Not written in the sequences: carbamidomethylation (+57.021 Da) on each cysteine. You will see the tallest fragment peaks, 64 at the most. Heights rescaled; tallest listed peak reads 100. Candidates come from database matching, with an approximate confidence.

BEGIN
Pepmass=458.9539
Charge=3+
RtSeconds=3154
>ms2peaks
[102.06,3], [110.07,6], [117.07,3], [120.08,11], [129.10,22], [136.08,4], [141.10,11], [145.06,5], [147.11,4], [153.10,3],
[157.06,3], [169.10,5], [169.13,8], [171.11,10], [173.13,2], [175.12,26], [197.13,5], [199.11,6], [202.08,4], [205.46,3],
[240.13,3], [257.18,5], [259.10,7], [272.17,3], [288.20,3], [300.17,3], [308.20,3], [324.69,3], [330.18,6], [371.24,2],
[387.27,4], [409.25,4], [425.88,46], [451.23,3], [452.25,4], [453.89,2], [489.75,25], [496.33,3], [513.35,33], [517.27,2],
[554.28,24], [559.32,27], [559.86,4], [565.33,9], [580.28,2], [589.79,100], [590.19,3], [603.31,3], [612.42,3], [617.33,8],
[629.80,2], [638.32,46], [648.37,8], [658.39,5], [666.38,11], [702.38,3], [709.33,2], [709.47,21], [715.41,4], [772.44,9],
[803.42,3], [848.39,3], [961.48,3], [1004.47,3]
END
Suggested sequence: KEPPLTPVPLKR
ID confidence: 0.99
Modifications: none; Molecular formula: C64H111N17O16; Theoretical neutral mass: 1373.8395 Da; Intensity explained: 24%; Bond coverage: 6 of 11; Source protein: DNA polymerase alpha catalytic subunit (POLA1, P09884); Species: Homo sapiens
Annotation:
- y1, 175.12
- y4, 513.35
- y4^2, 257.18
- y5, 612.42
- y6, 709.47
- b4, 452.25
- b5, 565.33
- b6, 666.38
- y4-NH3, 496.33
- b2-H2O, 240.13
- b3-H2O^2, 169.10
- b6-H2O, 648.37
- b6-H2O^2, 324.69
- int(PPL), 308.20
- int(PPLT), 409.25
- immonium E, 102.06

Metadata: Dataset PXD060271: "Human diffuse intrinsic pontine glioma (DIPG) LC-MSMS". Sample species: Homo sapiens. The sample was digested using trypsin. The instrument was Q Exactive HF, and the fragmentation method was HCD.